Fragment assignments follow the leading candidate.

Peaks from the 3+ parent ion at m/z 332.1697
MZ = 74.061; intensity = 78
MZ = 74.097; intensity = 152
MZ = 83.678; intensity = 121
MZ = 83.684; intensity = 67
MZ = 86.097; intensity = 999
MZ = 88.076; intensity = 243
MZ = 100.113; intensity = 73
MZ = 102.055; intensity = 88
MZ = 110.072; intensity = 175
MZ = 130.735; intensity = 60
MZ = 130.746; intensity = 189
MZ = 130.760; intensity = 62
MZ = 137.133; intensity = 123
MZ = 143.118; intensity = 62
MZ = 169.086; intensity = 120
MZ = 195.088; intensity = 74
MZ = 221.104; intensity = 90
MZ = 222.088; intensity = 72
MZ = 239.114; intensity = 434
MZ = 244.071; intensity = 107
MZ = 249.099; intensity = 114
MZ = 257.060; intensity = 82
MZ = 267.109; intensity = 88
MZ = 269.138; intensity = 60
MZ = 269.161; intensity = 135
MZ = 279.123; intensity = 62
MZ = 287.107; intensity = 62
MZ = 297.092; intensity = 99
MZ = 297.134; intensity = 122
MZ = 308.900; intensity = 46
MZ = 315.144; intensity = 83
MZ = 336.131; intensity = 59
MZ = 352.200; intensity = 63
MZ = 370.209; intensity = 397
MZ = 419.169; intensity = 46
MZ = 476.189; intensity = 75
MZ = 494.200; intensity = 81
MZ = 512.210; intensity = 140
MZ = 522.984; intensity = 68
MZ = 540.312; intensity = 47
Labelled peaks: y2 269.161, y3 370.209, y5 540.312, b2 267.109, b5 512.210, y3-H2O 352.200, b2-H2O 249.099, b3-H2O 336.131, b5-H2O 494.200, a1 102.055, a2 239.114, T immonium 74.061, L/I immonium 86.097, H immonium 110.072
Top hit: EHSTGITHL, probability 99%
Formula: C42H67N13O15 | Bond coverage: 5 of 8 | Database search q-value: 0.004 | Protein's organism: Homo sapiens

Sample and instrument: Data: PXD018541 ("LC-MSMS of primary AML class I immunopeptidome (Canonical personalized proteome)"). The sample analysed here came from Homo sapiens. Conditions of this sample: material: leukemic blasts; clinical group: acute myeloid leukemia; extract: MHC class I peptides. Measurement was carried out with no protease digestion. Spectra were acquired on Q Exactive HF.